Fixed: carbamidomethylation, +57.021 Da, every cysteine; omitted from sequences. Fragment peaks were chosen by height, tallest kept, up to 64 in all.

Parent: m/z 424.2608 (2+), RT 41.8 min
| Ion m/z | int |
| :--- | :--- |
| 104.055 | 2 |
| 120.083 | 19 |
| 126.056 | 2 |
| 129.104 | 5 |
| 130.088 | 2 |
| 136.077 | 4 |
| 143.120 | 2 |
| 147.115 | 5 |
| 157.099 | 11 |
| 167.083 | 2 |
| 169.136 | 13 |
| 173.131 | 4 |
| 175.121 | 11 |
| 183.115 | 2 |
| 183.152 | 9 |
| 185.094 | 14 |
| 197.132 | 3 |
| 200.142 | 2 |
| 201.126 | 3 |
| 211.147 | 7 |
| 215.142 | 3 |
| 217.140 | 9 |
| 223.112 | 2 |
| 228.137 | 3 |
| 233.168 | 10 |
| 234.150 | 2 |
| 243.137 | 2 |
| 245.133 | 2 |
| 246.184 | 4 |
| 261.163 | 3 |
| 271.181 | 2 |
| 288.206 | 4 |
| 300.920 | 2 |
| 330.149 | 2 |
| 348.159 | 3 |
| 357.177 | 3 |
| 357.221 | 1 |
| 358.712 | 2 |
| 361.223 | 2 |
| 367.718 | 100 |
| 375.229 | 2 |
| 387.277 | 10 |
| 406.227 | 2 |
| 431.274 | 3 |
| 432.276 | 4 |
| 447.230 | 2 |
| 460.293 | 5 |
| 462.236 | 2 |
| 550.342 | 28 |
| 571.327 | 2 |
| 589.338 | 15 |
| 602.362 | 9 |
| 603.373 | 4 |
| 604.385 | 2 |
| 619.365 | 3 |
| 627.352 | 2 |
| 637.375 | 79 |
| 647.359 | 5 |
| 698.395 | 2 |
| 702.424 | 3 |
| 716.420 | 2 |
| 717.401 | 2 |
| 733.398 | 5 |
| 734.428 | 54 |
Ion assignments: 175.121 y1; 288.206 y2; 387.277 y3; 550.342 y4; 637.375 y5; 734.428 y6; 367.718 y6++; 211.147 b2; 271.181 y2-NH3; 619.365 y5-H2O; 716.420 y6-H2O; 717.401 y6-NH3; 358.712 y6-H2O++; 183.152 a2; 157.099 internal PS-CO; 167.083 internal PS-H2O; 185.094 internal PS; 330.149 internal PSY-H2O; 348.159 internal PSY; 447.230 internal PSYV; 136.077 imm(Y)
Suggested sequence: IPSYVLR
Reliability: very strong
Modifications: none
Molecular formula: C40H66N10O10
Calculated mass: 846.4963 Da
Error: +12.6 ppm
Bond coverage: 6 of 6
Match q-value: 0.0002
Source protein: Uncharacterized protein (RAK27_06095, A0AAW9JRJ8)
Protein positions: 88-94
Organism: Carnobacterium maltaromaticum
Observed mass: 846.507 Da

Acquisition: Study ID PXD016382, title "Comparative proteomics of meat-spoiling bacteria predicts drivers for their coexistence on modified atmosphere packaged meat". Sample details: material: bacterial cells; medium: meat simulation medium; time: exponential growth phase. Proteins were subjected to digestion with trypsin. Peptides were fragmented with HCD and the spectra were recorded on Q Exactive HF-X.